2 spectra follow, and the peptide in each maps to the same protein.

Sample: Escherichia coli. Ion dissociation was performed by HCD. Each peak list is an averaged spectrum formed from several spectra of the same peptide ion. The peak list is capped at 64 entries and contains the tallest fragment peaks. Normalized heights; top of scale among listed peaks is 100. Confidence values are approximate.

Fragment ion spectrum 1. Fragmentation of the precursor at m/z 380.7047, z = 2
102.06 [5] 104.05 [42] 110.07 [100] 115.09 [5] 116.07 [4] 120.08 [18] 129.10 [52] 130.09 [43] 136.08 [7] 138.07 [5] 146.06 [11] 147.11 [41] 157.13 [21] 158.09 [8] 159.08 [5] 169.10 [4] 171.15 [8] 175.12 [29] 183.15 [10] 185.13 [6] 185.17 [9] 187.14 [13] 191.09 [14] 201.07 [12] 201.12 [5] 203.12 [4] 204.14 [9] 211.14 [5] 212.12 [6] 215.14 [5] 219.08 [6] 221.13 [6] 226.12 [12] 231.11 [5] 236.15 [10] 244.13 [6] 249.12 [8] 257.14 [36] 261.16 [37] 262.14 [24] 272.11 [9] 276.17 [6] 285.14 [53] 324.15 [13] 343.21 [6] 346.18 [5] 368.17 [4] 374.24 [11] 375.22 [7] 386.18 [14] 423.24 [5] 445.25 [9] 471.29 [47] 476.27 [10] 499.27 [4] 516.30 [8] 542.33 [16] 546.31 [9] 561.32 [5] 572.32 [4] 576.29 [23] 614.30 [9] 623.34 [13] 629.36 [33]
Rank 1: MSAPIGGK (confidence 99%)
Peak labels: 104.05 immonium M; 129.10 y1-H2O; 130.09 y1-NH3; 147.11 y1; 191.09 a2; 201.07 b2-H2O; 204.14 y2; 219.08 b2; 236.15 y5(2+); 244.13 y3-NH3; 261.16 y3; 272.11 b3-H2O; 374.24 y4; 471.29 y5; 542.33 y6; 614.30 b7; 629.36 y7

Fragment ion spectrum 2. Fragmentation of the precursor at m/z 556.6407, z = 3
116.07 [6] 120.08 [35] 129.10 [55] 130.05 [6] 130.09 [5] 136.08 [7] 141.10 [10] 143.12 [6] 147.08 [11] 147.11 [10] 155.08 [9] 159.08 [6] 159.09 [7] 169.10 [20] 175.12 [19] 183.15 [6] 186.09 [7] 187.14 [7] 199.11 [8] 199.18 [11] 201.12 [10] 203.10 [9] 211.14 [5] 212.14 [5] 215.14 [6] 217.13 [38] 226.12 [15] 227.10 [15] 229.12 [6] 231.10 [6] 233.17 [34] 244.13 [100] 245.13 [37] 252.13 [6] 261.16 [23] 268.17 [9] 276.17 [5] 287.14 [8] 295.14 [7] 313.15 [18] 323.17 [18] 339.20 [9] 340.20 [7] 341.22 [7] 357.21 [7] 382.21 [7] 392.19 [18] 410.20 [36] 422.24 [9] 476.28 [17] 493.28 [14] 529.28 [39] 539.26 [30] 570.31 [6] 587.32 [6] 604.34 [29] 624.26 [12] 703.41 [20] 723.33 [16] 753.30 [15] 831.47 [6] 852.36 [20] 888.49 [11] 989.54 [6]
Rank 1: PAVATAPATGQVQSLTR (confidence 99%)
Peak labels: 141.10 a2; 169.10 b2; 175.12 y1; 226.12 int ATA-H2O; 244.13 int ATA; 245.13 int ATA iso1; 268.17 b3; 276.17 y2; 287.14 int TGQ; 339.20 b4; 422.24 b5-H2O; 476.28 y4; 493.28 b6-H2O; 570.31 y11-H2O(2+); 587.32 y5-NH3; 604.34 y5; 703.41 y6; 831.47 y7; 888.49 y8; 989.54 y9

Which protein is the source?
Transcriptional repressor IclR (iclR, P16528).

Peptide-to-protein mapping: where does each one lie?
PAVATAPATGQVQSLTR (13-29), MSAPIGGK (146-153).

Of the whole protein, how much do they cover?
25 of 274 residues covered (9%).